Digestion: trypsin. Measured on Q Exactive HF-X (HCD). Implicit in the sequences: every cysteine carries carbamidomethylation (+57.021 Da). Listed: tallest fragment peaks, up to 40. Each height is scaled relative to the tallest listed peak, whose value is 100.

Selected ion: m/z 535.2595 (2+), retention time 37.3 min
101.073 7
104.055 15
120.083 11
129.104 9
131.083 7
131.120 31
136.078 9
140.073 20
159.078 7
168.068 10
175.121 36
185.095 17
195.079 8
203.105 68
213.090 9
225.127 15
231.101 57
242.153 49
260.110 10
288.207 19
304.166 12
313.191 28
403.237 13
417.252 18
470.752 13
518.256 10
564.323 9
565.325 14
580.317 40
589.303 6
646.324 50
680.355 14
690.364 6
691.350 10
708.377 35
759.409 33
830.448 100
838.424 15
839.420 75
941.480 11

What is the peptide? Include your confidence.
TEMQYELR (confidence 99%)

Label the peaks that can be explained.
y(6)+ 839.42; a(2)+ 203.11; b(2)+ 231.10; y(4)+ 580.32; y(1)+ 175.12; y(5)+ 708.38; y(2)+ 288.21; y(3)+ 417.25; imm(M) 104.06; y(5)-NH3+ 691.35; int. MQ 260.11; b(2)-H2O+ 213.09; imm(Y) 136.08; imm(Q) 101.07; y(5)-H2O+ 690.36

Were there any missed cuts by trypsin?
There are none.